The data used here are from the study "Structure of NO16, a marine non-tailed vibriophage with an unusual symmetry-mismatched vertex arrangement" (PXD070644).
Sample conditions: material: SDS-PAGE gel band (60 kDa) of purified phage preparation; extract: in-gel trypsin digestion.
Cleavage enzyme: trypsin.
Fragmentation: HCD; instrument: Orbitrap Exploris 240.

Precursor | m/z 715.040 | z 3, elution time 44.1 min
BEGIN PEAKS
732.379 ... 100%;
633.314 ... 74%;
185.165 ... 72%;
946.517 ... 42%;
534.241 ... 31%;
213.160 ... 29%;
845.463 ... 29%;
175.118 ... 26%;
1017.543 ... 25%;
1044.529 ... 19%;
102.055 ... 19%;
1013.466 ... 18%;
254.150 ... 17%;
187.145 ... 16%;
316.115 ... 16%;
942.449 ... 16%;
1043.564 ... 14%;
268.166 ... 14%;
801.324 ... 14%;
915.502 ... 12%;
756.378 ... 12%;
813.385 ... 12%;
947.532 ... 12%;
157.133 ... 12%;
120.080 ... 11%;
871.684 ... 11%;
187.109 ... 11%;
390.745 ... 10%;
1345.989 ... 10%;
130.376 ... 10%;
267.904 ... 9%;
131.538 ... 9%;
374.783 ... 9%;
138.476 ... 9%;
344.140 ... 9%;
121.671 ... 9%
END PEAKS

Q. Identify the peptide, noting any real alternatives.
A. IVAEDVEGEALATLVVNNMR, 0.99

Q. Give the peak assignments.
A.
102.055: imm. E
175.118: y1
185.165: a2
213.160: b2
316.115: internal AED
534.241: y4
633.314: y5
732.379: y6
756.378: b7
813.385: b8
845.463: y7
942.449: b9
946.517: y8
1013.466: b10
1017.543: y9